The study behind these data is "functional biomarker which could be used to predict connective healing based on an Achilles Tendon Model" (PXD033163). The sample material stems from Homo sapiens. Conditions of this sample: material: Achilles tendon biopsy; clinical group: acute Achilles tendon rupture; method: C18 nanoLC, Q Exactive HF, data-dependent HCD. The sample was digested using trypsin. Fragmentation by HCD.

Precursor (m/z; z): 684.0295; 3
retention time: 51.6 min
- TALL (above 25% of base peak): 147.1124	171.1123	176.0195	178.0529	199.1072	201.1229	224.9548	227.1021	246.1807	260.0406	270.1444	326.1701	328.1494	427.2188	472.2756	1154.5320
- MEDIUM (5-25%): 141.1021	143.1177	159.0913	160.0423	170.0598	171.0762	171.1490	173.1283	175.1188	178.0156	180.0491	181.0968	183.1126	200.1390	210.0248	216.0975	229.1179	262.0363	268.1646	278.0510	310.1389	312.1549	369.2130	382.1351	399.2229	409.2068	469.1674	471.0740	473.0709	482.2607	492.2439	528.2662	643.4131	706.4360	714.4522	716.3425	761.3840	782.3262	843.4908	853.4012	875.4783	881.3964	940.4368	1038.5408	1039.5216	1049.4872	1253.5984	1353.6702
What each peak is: y1 +K (147.11); y6 (643.41); y7 +A (714.45); y8 +E (843.49); b2 +AV (171.11); a2 (143.12); a3 (200.14)
Peptide candidates: {"AVGPH[+57.0215]QFLGDQEAIQAAIK": 0.25, "[+57.0215]-AVGPHQFLGDQEAIQAAIK": 0.05, "AVGPHQFLGD[+57.0215]QEAIQAAIK": 0.05}